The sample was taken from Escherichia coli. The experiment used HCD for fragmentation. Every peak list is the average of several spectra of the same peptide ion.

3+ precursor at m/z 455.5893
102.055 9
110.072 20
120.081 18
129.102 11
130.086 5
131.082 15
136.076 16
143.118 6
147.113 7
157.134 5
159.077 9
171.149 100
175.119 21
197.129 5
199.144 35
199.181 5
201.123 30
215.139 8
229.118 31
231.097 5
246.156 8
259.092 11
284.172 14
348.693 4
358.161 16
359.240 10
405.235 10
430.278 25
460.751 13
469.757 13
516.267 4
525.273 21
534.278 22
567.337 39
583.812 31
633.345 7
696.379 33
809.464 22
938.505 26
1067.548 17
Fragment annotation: 102.055 is imm. E | 110.072 is imm. H | 171.149 is a2 | 175.119 is y1 | 199.144 is b2 | 201.123 is internal VE-CO | 229.118 is internal VE | 231.097 is internal EE-CO | 246.156 is y2 | 259.092 is internal EE | 284.172 is y5++ | 348.693 is y6++ | 358.161 is internal VEE | 359.240 is y3 | 405.235 is y7++ | 430.278 is y4 | 460.751 is y8-H2O++ | 469.757 is y8++ | 525.273 is y9-H2O++ | 534.278 is y9++ | 567.337 is y5 | 583.812 is y10++ | 633.345 is y11++ | 696.379 is y6 | 809.464 is y7 | 938.505 is y8 | 1067.548 is y9
Candidate sequences:
1) VVVEELEHALAR | high, 99%
PTMs: none
Monoisotopic mass: 1363.7460 Da
Cleavages seen: 11 of 11
Source protein: 3-oxoacyl-[acyl-carrier-protein] synthase 1 (fabB, P0A953)
Residues: 238-249
Species: Escherichia coli